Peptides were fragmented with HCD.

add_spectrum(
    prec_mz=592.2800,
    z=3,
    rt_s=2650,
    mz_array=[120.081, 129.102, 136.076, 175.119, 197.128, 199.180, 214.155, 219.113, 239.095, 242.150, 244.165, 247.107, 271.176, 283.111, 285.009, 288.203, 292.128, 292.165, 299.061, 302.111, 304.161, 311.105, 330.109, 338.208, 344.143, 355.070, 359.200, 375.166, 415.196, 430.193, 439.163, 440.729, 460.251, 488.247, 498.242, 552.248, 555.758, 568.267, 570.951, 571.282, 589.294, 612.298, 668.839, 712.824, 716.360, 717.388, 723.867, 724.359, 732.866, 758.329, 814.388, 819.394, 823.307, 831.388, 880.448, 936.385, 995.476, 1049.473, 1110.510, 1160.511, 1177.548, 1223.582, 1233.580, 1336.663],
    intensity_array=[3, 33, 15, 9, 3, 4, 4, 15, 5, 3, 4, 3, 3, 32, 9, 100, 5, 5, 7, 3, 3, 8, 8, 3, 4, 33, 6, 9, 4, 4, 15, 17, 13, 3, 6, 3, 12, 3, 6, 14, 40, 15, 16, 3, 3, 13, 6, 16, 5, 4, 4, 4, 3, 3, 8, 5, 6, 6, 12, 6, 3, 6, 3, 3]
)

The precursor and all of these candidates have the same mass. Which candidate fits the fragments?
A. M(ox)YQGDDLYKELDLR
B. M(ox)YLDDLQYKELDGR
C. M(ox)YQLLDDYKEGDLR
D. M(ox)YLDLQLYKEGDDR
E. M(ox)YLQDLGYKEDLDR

Best fit: C
Count of matched b and y ions: 8 for A, 10 for B, 20 for C, 6 for D and 9 for E.

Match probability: 0.99
Peak identities:
- 136.076: Y immonium
- 175.119: y1+
- 214.155: int QL-CO
- 242.150: int QL
- 247.107: b2-CH4SO+
- 271.176: y2-NH3+
- 283.111: a2+
- 288.203: y2+
- 292.128: int YQ
- 292.165: int YK
- 311.105: b2+
- 344.143: int LDD
- 359.200: y6++
- 375.166: b3-CH4SO+
- 430.193: int KEGD
- 439.163: b3+
- 440.729: y7++
- 460.251: y4+
- 488.247: b4-CH4SO+
- 498.242: y8++
- 552.248: b4+
- 555.758: y9++
- 570.951: precursor-CH4SO+++
- 571.282: y5-H2O+
- 589.294: y5+
- 612.298: y10++
- 668.839: y11++
- 716.360: b6-CH4SO+
- 717.388: y6+
- 723.867: y12-H2O++
- 724.359: y12-NH3++
- 732.866: y12++
- 831.388: b7-CH4SO+
- 880.448: y7+
- 995.476: y8+
- 1110.510: y9+
- 1223.582: y10+
- 1336.663: y11+